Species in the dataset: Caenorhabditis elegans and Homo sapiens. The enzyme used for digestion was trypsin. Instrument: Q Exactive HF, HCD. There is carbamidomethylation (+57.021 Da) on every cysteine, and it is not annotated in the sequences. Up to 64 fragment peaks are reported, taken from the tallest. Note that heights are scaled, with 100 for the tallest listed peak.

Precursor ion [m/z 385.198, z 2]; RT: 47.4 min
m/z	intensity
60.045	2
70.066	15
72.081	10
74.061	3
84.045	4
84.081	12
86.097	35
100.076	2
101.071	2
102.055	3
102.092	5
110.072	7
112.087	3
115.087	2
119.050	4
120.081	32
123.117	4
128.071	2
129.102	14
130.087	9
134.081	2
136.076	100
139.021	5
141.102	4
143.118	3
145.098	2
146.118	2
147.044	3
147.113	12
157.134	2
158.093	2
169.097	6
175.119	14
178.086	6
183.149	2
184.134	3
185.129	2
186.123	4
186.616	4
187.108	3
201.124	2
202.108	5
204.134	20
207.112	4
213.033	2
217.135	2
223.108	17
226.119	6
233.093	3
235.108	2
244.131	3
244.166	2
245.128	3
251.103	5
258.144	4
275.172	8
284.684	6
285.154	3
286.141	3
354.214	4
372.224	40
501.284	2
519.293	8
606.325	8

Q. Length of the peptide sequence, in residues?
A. It has 7 residues.

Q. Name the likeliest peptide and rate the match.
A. YSFPAGK [almost certain]

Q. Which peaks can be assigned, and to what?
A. 60.05 S immonium | 70.07 P immonium | 84.08 K-NH3 immonium | 120.08 F immonium | 129.10 y1-H2O | 130.09 y1-NH3 | 136.08 Y immonium | 141.10 internal-PA-CO | 147.11 y1 | 169.10 internal-PA | 186.12 y2-H2O | 186.62 y4^2 | 187.11 y2-NH3 | 204.13 y2 | 207.11 internal-SF-CO | 217.14 internal-FP-CO | 223.11 a2 | 226.12 internal-PAG | 233.09 b2-H2O | 235.11 internal-SF | 245.13 internal-FP | 251.10 b2 | 258.14 y3-NH3 | 275.17 y3 | 354.21 y4-H2O | 372.22 y4 | 519.29 y5 | 606.33 y6

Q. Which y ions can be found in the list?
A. y1, y2, y3, y4, y5 and y6.

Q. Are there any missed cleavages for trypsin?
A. It has none.